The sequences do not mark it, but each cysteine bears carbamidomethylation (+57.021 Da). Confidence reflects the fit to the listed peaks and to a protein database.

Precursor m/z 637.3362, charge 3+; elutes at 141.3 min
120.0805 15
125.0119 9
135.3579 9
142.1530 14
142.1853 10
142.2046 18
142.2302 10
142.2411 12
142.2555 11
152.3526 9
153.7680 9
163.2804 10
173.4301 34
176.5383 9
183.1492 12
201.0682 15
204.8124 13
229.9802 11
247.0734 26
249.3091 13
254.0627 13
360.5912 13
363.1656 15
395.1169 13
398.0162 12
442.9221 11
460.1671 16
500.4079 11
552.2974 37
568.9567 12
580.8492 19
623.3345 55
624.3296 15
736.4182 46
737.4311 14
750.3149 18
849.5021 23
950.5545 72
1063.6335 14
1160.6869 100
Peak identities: y4 = 552.2974; y5 +A = 623.3345; y6 +I = 736.4182; y7 +L = 849.5021; y8 +T = 950.5545; y9 +I = 1063.6335; y10 +P = 1160.6869; y10 2+ = 580.8492; b2 +MD = 247.0734; b7 = 750.3149; imm. F = 120.0805
First choice: MDADGFLPITLIASFHR[Label:13C(6)]
Match confidence: 0.99
Other possibilities: -
Chemical formula: C81[13C]6H134N22O24S
Monoisotopic mass: 1908.9863 Da
Precursor error: +0.2 ppm
Backbone bonds with an ion: 8 of 16
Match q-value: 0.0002
Observed mass: 1908.987 Da
Stretches of unproven order: M1-D2, A3-L7, S14-R17

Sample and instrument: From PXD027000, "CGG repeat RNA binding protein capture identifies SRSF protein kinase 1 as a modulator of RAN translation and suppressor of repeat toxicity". Origin (species): Homo sapiens. Sample conditions: strain: HEK293T; material: cells; extract: FLAG pull-down of PP7-tagged RNA. Proteins were digested with trypsin. Fragment spectra were generated by HCD and measured on Orbitrap Fusion.